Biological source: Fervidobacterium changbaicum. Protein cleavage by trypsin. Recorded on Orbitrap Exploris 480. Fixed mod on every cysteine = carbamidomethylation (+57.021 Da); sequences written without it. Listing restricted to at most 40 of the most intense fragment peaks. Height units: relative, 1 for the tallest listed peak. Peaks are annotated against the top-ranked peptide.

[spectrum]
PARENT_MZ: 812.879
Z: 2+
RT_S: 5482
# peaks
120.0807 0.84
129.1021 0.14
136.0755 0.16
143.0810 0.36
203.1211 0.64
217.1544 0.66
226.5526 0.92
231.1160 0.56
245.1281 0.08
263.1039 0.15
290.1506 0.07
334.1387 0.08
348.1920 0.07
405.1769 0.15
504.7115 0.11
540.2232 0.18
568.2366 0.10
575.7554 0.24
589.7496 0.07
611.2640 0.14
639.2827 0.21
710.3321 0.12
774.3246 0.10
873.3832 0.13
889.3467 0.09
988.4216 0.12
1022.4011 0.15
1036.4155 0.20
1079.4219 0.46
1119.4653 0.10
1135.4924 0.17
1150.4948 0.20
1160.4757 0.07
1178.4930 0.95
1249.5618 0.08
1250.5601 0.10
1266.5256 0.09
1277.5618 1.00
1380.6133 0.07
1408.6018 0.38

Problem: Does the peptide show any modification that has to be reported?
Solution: Negative.

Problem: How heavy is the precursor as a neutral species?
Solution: (m/z − 1.00728) × 2 = 1623.743 Da.

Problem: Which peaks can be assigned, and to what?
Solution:
- 120.0807: imm(F)
- 136.0755: imm(Y)
- 143.0810: b2
- 203.1211: internal VM-28
- 217.1544: y2
- 231.1160: internal VM
- 263.1039: internal FD
- 290.1506: b3
- 334.1387: internal AFD
- 348.1920: y3
- 405.1769: b4
- 540.2232: b10^2
- 568.2366: b5
- 589.7496: b11^2
- 639.2827: b6
- 1022.4011: b9
- 1079.4219: b10
- 1150.4948: a11
- 1160.4757: b11-18
- 1178.4930: b11
- 1249.5618: a12
- 1250.5601: a12+i
- 1277.5618: b12
- 1380.6133: a13
- 1408.6018: b13

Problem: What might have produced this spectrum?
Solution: AAFDYAMDHGVVMVV
Confidence in the match: 99%

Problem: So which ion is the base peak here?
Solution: m/z 1277.5618 is assigned as b12, that is, the first 12 residues (AAFDYAMDHGVV), charge 1+.

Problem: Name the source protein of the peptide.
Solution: Peptidase S8 (CBS1_04240, A0ABX5QRB4), residues 302 to 316.

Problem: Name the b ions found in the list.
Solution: b2, b3, b4, b5, b6, b9, b10, b11, b12 and b13.

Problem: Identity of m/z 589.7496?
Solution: m/z 589.7496 corresponds to b11^2, i.e. the first 11 residues (AAFDYAMDHGV), charge 2+.